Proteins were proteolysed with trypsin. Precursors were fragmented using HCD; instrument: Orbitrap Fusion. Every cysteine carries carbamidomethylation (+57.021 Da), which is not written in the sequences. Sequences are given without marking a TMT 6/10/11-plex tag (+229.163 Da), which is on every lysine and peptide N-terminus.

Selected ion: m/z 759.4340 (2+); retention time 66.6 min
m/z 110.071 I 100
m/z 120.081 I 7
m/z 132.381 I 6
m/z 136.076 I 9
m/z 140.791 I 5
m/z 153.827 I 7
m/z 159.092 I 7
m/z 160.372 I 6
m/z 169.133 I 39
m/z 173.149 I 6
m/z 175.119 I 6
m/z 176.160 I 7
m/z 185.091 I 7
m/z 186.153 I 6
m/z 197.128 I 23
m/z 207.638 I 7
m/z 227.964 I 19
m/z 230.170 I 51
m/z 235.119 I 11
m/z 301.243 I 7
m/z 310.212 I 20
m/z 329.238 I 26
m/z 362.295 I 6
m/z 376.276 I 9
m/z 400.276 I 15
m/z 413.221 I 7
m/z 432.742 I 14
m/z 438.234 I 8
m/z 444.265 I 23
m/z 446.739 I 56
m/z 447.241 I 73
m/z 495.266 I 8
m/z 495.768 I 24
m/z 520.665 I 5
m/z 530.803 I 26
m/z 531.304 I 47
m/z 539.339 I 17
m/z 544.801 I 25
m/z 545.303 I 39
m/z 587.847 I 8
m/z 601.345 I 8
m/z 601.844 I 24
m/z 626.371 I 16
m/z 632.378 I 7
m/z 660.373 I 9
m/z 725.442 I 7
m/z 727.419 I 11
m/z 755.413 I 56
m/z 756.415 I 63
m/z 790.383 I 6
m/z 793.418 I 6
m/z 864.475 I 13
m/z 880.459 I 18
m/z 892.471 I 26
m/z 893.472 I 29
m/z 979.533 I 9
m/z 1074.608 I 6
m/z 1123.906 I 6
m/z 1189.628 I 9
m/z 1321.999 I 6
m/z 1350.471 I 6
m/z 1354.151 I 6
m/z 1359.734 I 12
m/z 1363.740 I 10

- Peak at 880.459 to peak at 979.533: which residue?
  Gap of 99.074 observed, consistent with residue mass 99.068 for valine (V).

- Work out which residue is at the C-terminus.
  Lysine (K).

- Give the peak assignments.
  * 376.276 = y1 +K
* 539.339 = y2 +Y
* 725.442 = y4 +SV
* 1074.608 = y7 +TFT
* 1189.628 = y8 +D
* 329.238 = b1 +V
* 444.265 = b2 +D
* 793.418 = b5 +TFT
* 880.459 = b6 +S
* 979.533 = b7 +V
* 301.243 = a1
* 120.081 = imm. F
* 136.076 = imm. Y
* 230.170 = cleaved tag

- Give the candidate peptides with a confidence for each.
  VDTFTSVYK
Est. probability: 99%

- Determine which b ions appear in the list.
  b1, b2, b5, b6 and b7.

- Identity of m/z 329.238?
  m/z 329.238 corresponds to b1, i.e. the first residue (V), charge 1+.

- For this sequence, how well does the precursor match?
  The expected m/z is 759.4344, making the error -0.6 ppm.